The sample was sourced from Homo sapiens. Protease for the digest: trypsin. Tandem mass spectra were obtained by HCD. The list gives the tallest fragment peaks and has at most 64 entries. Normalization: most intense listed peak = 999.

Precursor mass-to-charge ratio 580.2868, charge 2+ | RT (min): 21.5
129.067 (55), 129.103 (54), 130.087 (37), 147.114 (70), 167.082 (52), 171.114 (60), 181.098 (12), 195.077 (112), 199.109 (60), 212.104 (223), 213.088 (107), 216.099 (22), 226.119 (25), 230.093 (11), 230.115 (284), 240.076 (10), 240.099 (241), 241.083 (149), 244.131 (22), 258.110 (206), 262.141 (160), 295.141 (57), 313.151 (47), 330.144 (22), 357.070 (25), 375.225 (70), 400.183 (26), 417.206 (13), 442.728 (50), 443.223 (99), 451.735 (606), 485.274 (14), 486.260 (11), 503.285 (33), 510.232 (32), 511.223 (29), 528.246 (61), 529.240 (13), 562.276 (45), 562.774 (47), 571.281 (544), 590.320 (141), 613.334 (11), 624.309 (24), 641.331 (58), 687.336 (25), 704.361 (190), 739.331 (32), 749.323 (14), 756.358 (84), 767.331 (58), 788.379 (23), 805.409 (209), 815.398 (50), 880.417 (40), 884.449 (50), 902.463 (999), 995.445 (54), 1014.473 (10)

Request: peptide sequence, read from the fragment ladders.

Precursor m/z 580.2868, charge 2+, neutral mass 1158.559 Da.

y ladder (C-terminus first), start = water + proton (19.018):
y1 147.114: +128.096 = K
y2 262.141: +115.027 = D
y3 375.225: +113.084 = L/I
y4 503.285: +128.060 = Q
y5 590.320: +87.035 = S
y6 704.361: +114.041 = N
y7 805.409: +101.048 = T
y8 902.463: +97.054 = P
Mass difference, last y ion to MH+: 257.10 = perhaps A + W, or C(+57.02) + P, or E + Q (order unknown)

What the steps support is [gap 257.10]PTNSQLDK; they leave the rest open. L stands for leucine or isoleucine, which have the same mass.

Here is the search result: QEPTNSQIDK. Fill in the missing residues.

The gap of 257.10 is QE, calculated 257.101.
The whole peptide comes to 1158.552 Da, against 1158.559 measured.

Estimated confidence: firm, 99%
Ions assigned: 147.114 -> y1, 262.141 -> y2, 375.225 -> y3, 503.285 -> y4, 590.320 -> y5, 704.361 -> y6, 805.409 -> y7, 902.463 -> y8, 451.735 -> y8++, 258.110 -> b2, 129.103 -> y1-H2O, 130.087 -> y1-NH3, 244.131 -> y2-H2O, 485.274 -> y4-H2O, 486.260 -> y4-NH3, 687.336 -> y6-NH3, 788.379 -> y7-NH3, 884.449 -> y8-H2O, 442.728 -> y8-H2O++, 443.223 -> y8-NH3++, 1014.473 -> y9-NH3, 240.099 -> b2-H2O, 241.083 -> b2-NH3, 767.331 -> b7-H2O, 880.417 -> b8-H2O, 995.445 -> b9-H2O, 230.115 -> a2, 571.281 -> prec-H2O++, 171.114 -> int(PT-CO), 181.098 -> int(PT-H2O), 199.109 -> int(PT), 216.099 -> int(TN), 295.141 -> int(PTN-H2O), 313.151 -> int(PTN), 330.144 -> int(NSQ), 400.183 -> int(PTNS), 528.246 -> int(PTNSQ), 641.331 -> int(PTNSQI)